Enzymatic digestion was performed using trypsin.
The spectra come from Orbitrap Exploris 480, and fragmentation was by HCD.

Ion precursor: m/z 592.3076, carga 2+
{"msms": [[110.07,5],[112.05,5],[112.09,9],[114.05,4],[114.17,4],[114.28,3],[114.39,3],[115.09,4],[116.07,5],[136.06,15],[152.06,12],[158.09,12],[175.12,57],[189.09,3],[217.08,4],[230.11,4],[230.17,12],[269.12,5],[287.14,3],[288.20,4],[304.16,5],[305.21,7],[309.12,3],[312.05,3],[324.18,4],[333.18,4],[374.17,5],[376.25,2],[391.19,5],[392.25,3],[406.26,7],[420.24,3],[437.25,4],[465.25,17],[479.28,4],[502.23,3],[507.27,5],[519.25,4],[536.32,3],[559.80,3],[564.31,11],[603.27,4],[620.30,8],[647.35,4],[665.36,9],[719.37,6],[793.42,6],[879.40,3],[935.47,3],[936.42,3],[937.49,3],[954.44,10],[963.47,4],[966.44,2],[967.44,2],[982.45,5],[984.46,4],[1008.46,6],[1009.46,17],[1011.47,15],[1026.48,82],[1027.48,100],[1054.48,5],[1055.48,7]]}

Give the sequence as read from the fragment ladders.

With m/z 592.3076 and charge 2+, the precursor has a neutral mass of 1182.601 Da.

y series (read from the C-terminus; start 19.018, water plus a proton):
y1 175.12: +156.10 = R
y2 304.16: +129.04 = E
y3 391.19: +87.03 = S
y4 519.25: +128.06 = Q
y5 620.30: +101.05 = T
y6 719.37: +99.07 = V
Remainder from the last y ion to MH+: 464.24 = C(+57.02) with the terminal +304.21

b series, N-terminal end first, starting from the mass of a proton (1.007):
b1 465.25: +464.24 = C(+57.02) with the terminal +304.21
b2 564.31: +99.06 = V
b3 665.36: +101.05 = T
b4 793.42: +128.06 = Q
From the last b ion to the whole peptide (MH+ - H2O): 372.18 = perhaps W + W

Calculated mass 1182.599 Da; matched peptide [+304.2071]-C[+57.0215]VTQSER.

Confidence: almost certain
Labelled peaks:
* 112.09 = imm. R-NH3
* 158.09 = y1-NH3
* 175.12 = y1
* 287.14 = y2-NH3
* 304.16 = y2
* 305.21 = tag ion
* 374.17 = y3-NH3
* 391.19 = y3
* 437.25 = a1
* 465.25 = b1
* 502.23 = y4-NH3
* 519.25 = y4
* 536.32 = a2
* 564.31 = b2
* 603.27 = y5-NH3
* 620.30 = y5
* 647.35 = b3-H2O
* 665.36 = b3
* 719.37 = y6
* 793.42 = b4